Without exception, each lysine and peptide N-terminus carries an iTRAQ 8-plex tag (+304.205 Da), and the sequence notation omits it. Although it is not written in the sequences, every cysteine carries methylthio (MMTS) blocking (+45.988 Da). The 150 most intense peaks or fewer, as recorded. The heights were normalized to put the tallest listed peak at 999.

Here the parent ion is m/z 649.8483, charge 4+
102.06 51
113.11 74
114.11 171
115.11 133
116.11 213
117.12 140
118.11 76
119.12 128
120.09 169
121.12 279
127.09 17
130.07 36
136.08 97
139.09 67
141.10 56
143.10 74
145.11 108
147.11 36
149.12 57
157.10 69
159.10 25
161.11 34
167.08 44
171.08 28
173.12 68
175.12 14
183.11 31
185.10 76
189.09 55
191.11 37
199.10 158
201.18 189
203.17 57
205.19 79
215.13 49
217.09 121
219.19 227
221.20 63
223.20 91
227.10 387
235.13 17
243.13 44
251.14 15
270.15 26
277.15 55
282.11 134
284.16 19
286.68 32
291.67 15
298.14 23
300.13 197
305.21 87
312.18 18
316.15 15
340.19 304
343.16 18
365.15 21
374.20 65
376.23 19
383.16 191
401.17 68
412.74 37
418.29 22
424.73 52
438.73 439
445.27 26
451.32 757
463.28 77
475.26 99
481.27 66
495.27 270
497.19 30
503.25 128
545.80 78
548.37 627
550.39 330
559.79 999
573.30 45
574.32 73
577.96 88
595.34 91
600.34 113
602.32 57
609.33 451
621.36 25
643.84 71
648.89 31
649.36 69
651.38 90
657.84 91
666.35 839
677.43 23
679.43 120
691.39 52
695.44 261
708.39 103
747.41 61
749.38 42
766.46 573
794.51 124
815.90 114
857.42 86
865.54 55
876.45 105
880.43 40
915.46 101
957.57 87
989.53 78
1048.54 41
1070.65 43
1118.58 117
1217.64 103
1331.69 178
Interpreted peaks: 451.32 -> y1 | 550.39 -> y2 | 679.43 -> y3 | 766.46 -> y4 | 865.54 -> y5 | 463.28 -> b2 | 600.34 -> b3 | 747.41 -> b4 | 374.20 -> b4^2+ | 876.45 -> b5 | 438.73 -> b5^2+ | 989.53 -> b6 | 495.27 -> b6^2+ | 1118.58 -> b7 | 559.79 -> b7^2+ | 1217.64 -> b8 | 609.33 -> b8^2+ | 1331.69 -> b9 | 666.35 -> b9^2+ | 815.90 -> b12^2+ | 445.27 -> b2-18 | 291.67 -> b3-18^2+ | 657.84 -> b9-17^2+ | 749.38 -> b11-18^2+ | 857.42 -> b13-18^2+ | 243.13 -> int. EI | 298.14 -> int. DTV-18 | 316.15 -> int. DTV | 343.16 -> int. EVN | 401.17 -> int. PSDT | 305.21 -> whole tag | 113.11 -> tag reporter | 114.11 -> tag reporter | 115.11 -> tag reporter | 116.11 -> tag reporter | 117.12 -> tag reporter | 118.11 -> tag reporter | 119.12 -> tag reporter | 121.12 -> tag reporter
Assignment: GTHFEIEVNPSDTVSEVK, near certain, 99%
Modified residues: only the fixed ones | Chemical formula: C100[13C]14H182N28[15N]2O38 | Precursor mass error: -0.0 ppm | Matched intensity: 54% | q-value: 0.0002 | Measured neutral mass: 2595.364 Da

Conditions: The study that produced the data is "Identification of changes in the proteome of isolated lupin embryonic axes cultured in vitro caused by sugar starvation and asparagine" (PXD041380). Species listed for the study: Lupinus albus and Lupinus mutabilis. The study asks how sugar starvation and asparagine feeding change the proteome of lupin embryonic axes, with a focus on lipid breakdown, peroxisomes and autophagy. Embryonic axes of white lupin and Andean lupin were isolated from imbibed seeds and cultured for 96 h in the dark on Heller medium with or without 60 mM sucrose, each with or without 35 mM asparagine. Proteins were compared by multiplexed iTRAQ labelling in three independent experiments. Enzyme used for proteolysis: trypsin. The mass spectrometer used for acquisition was Q Exactive.